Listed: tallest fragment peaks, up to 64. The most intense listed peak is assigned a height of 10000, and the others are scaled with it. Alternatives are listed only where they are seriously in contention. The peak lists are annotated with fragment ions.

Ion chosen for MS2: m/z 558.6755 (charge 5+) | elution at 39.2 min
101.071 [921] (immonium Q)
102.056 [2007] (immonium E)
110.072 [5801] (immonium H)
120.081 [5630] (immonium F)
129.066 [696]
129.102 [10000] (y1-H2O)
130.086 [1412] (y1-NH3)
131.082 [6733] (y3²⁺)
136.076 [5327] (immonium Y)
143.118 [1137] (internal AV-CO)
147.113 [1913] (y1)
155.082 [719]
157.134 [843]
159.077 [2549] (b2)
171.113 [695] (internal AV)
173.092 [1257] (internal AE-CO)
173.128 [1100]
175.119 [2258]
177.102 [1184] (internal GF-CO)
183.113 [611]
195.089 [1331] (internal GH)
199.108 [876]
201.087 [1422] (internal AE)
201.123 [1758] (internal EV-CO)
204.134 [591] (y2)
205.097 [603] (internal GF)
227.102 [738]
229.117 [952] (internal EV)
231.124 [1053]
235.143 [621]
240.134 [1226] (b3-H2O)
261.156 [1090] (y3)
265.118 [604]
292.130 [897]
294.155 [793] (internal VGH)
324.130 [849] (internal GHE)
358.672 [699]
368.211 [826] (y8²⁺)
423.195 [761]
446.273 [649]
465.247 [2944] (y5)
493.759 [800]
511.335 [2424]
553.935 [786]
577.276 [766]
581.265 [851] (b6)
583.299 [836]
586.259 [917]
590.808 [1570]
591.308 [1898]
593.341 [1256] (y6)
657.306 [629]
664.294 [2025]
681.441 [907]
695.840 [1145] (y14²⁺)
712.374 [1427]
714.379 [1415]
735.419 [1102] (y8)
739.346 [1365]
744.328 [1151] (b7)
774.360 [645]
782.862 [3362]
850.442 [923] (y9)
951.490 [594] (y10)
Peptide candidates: {"SAVGHEYVAEVEKHSSQTDAAKGFGGK": 0.90}
Modifications: none; Chemical formula: C120H185N35O42; Theoretical neutral mass: 2788.3416 Da; Precursor error: -0.2 ppm; Matched intensity: 66%; Residues whose order the peaks leave open: S1-A2, V3-E6, V8-K13, H14-Q17, G23-F24

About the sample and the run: The sample comes from Homo sapiens. Sample conditions: material: peripheral blood mononuclear cells; treatment: inflammatory stimulation; extract: nuclear proteins; method: Q Exactive LC-MS/MS. Proteins were digested with trypsin. Fragmented by HCD.